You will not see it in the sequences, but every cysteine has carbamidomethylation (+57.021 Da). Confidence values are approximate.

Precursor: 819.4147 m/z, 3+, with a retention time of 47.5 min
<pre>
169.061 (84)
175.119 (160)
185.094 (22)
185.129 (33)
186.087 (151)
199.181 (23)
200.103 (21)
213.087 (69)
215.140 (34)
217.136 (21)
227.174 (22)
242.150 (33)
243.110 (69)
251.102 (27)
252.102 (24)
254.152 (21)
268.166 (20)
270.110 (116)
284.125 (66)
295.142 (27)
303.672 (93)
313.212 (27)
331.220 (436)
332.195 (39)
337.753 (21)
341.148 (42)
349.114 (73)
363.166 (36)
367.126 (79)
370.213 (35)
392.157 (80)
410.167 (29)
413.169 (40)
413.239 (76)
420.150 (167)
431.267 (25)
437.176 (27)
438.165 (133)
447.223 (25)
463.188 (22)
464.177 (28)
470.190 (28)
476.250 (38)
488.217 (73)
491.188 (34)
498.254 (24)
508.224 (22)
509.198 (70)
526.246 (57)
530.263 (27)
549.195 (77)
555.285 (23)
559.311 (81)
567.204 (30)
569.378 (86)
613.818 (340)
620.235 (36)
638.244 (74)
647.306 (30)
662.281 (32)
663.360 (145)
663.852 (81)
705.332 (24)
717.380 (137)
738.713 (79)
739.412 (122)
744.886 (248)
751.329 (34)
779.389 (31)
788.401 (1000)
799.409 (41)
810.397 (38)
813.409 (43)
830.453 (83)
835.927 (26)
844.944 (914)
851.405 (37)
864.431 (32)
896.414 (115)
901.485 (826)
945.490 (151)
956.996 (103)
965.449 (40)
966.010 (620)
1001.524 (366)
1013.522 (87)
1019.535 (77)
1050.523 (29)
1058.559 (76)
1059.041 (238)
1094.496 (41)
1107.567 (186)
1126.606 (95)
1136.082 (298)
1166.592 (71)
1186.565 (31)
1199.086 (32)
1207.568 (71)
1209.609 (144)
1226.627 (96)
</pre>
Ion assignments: 175.119 y1 | 331.220 y2 | 370.213 y6(2+) | 1226.627 y10 | 613.818 y10(2+) | 663.360 y11(2+) | 744.886 y12(2+) | 788.401 y13(2+) | 844.944 y14(2+) | 901.485 y15(2+) | 966.010 y16(2+) | 1001.524 y17(2+) | 1059.041 y18(2+) | 1107.567 y19(2+) | 738.713 y19(3+) | 1136.082 y20(2+) | 186.087 b2 | 243.110 b3 | 313.212 y2-18 | 1209.609 y10-17 | 779.389 y13-18(2+) | 956.996 y16-18(2+) | 1050.523 y18-17(2+) | 169.061 b2-17 | 437.176 b5-18 | 438.165 b5-17 | 509.198 b6-17 | 638.244 b7-17 | 751.329 b8-17 | 813.409 parent-18(3+) | 185.094 internal-PD-28 | 199.181 internal-LL-28 | 213.087 internal-PD | 227.174 internal-LL | 251.102 internal-SY | 270.110 internal-GPD | 284.125 internal-PDA | 341.148 internal-NEP | 413.169 internal-PDAE | 447.223 internal-SYVP | 488.217 internal-PFNE
Best candidate: ANGPDAELLSYVPFNEPVPDRR - 99%
PTMs: none | Elemental formula: C109H166N30O35 | Calculated monoisotopic mass: 2455.2132 Da | Error: +3.7 ppm | Neutral mass: 2455.222 Da | Order taken from the database: A1-N2, P13-E16, P17-D20

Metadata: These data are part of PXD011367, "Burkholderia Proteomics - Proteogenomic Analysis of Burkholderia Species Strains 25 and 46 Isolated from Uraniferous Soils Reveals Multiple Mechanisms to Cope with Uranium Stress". The sample was prepared from Burkholderia sp. H5.7(2011). Conditions of this sample: strain: SRS-46; genome: SAMN08567954; material: cells; treatment: uranyl nitrate; dose: 1000 µM uranium; time: 1 day; medium: 4 M medium with 0.04% yeast extract. Digestion: trypsin. Acquisition was done on Q Exactive.